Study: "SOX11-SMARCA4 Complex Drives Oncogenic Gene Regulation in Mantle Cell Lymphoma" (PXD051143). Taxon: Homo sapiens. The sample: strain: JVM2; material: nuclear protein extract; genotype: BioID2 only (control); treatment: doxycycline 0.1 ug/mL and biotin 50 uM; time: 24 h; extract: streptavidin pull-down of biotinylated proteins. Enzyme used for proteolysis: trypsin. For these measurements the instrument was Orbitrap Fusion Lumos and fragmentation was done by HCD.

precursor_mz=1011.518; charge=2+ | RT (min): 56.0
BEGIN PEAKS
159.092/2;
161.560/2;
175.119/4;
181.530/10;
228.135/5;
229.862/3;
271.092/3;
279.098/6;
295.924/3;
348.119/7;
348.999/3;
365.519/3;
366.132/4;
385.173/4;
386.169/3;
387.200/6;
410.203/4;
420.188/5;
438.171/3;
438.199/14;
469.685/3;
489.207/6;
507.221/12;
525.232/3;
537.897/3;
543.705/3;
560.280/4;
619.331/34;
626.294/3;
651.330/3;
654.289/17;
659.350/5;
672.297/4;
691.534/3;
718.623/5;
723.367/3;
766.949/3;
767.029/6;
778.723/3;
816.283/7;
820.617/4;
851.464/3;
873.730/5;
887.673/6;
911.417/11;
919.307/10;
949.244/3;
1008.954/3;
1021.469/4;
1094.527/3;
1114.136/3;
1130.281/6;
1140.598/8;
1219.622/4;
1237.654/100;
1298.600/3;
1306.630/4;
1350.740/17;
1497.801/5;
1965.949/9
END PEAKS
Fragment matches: 175.119 (y1), 385.173 (int. PEAS), 387.200 (y3), 410.203 (a5), 420.188 (b5-18), 438.199 (b5), 507.221 (b6-18), 525.232 (b6), 619.331 (y11^2+), 654.289 (b7-18), 672.297 (b7), 1140.598 (y10), 1237.654 (y11), 1350.740 (y12), 1497.801 (y13)
Rank 1: (-17.03)-QGAPTSFLPPEASQLKPDR
Match confidence: 0.90
Mods: cyclisation to pyroglutamate on the N-terminus; Bond coverage: 7 of 18; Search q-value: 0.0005; Protein match: Heterogeneous nuclear ribonucleoprotein U-like protein 1 (HNRNPUL1, Q9BUJ2); Position in protein: 147-165; Species: Homo sapiens; Observed mass: 2021.021 Da